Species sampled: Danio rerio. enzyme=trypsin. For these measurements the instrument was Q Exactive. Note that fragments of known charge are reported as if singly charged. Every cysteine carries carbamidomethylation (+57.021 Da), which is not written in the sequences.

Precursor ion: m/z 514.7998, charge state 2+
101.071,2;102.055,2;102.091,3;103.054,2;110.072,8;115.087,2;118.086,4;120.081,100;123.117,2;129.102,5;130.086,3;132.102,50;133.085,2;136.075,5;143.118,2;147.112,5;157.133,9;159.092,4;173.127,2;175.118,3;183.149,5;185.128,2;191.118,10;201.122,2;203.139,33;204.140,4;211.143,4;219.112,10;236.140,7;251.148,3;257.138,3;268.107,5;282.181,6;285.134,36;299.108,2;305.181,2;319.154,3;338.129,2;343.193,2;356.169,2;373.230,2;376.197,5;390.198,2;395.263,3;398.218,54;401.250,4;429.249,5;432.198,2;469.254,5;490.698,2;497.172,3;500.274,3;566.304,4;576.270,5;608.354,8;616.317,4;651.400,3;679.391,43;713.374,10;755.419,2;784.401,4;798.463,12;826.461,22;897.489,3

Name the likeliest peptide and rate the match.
{"FHLPIAFAL": "secure, 99%"}

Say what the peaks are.
y1 +L = 132.102, y2 +A = 203.139, b2 +FH = 285.134, b3 +L = 398.218, b5 +PI = 608.354, b6 +A = 679.391, b7 +F = 826.461, b8 +A = 897.489, y2-H2O = 185.128, a2 = 257.138, a6 = 651.400, a7 = 798.463, int(LP-CO) = 183.149, int(AF-CO) = 191.118, int(LP) = 211.143, int(AF) = 219.112, int(HL) = 251.148, int(PIA) = 282.181, int(LPIA) = 395.263, int(PIAF) = 429.249, imm(H) = 110.072, imm(F) = 120.081

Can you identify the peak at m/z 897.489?
mz=897.489; ion=b8; description=the first 8 residues (FHLPIAFA), charge 1+

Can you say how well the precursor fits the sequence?
We calculate m/z 514.8000, so the error is -0.4 ppm.